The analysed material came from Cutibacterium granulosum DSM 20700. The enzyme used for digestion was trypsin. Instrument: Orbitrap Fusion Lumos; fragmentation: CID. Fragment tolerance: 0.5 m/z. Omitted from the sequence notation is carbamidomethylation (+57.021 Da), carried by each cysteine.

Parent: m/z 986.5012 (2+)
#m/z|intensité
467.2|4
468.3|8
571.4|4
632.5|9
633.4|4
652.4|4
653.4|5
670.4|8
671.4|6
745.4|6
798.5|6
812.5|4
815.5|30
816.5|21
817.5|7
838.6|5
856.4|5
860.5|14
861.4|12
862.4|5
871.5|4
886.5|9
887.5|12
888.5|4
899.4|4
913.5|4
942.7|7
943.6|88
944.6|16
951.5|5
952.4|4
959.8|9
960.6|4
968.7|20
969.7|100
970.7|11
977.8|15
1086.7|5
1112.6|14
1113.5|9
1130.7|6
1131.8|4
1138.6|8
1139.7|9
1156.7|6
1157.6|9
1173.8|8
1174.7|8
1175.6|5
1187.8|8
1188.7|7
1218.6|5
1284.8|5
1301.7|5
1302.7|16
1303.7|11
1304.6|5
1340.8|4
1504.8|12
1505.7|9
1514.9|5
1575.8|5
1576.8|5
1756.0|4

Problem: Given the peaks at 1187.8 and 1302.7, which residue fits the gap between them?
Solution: Here the gap is 114.9, a match for aspartate (D) with its residue mass of 115.0.

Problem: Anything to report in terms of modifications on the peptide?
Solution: No, none to report.

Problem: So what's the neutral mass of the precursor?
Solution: Computed: 1970.988 Da. Method: (m/z − 1.00728) × 2.

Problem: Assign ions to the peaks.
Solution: y13+ = 1302.7, p-H2O++ = 977.8, y8+ = 860.5, b12+ = 1112.6, y18++ = 887.5, y15+ = 1504.8, y13+ M+1 = 1303.7, b12+ M+1 = 1113.5, y15+ M+1 = 1505.7, y6+ = 632.5, y9+ = 959.8, b7+ = 670.4, b5+ = 468.3, y12+ = 1187.8, y9-NH3+ = 942.7, y12+ M+1 = 1188.7, y7+ = 745.4, y11+ = 1130.7, y16+ M+1 = 1576.8, y16+ = 1575.8, y13-H2O+ = 1284.8, a10+ = 871.5, b7-H2O+ = 652.4, y6+ M+1 = 633.4, y18-H2O+ = 1756.0, y11+ M+1 = 1131.8, y9+ M+1 = 960.6, b14+ = 1340.8, b10+ = 899.4

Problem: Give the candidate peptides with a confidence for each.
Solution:
- VVVVASDDGGNVDLDDLAAK (0.99)